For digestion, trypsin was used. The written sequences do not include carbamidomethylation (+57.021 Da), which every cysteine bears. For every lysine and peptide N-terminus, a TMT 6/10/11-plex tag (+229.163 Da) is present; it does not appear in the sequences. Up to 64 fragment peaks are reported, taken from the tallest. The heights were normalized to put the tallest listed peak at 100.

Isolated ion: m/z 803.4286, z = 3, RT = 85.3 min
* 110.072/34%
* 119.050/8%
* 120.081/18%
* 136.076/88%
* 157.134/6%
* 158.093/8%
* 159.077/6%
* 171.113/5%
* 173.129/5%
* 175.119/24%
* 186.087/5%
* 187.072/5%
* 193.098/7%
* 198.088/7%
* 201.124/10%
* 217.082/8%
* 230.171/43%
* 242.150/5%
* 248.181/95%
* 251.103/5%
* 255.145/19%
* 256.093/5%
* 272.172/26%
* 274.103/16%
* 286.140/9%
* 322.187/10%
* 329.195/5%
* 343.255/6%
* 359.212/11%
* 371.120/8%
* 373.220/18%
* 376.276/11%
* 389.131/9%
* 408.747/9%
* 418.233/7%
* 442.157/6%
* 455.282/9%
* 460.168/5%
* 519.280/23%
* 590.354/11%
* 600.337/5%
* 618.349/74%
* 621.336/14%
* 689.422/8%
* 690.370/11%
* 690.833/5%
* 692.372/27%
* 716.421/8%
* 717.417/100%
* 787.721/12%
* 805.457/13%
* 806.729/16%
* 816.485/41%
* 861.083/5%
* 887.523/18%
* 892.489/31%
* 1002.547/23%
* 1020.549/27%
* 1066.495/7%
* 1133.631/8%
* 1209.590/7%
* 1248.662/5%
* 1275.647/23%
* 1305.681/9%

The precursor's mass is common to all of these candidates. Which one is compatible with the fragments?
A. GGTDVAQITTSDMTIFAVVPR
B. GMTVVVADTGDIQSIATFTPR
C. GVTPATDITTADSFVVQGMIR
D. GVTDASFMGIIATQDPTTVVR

Final answer: B, GMTVVVADTGDIQSIATFTPR. The counts of b and y ions that match are 2 for A, 19 for B, 1 for C and 1 for D.

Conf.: 0.99
Ion assignments:
m/z 120.081: F immonium
m/z 158.093: y1-NH3
m/z 159.077: int TG
m/z 171.113: int VA
m/z 173.129: int TV-CO
m/z 175.119: y1
m/z 187.072: int AD
m/z 201.124: int TV
m/z 217.082: int DT
m/z 230.171: whole tag
m/z 242.150: int IQ
m/z 255.145: y2-NH3
m/z 256.093: int DTG-H2O
m/z 272.172: y2
m/z 274.103: int DTG
m/z 286.140: int VAD
m/z 373.220: y3
m/z 389.131: int DTGD
m/z 418.233: b2
m/z 519.280: b3
m/z 590.354: a4
m/z 600.337: b4-H2O
m/z 618.349: b4
m/z 621.336: y5
m/z 689.422: a5
m/z 692.372: y6
m/z 717.417: b5
m/z 805.457: y7
m/z 816.485: b6
m/z 887.523: b7
m/z 892.489: y8
m/z 1002.547: b8
m/z 1020.549: y9
m/z 1133.631: y10
m/z 1248.662: y11
m/z 1275.647: b11
m/z 1305.681: y12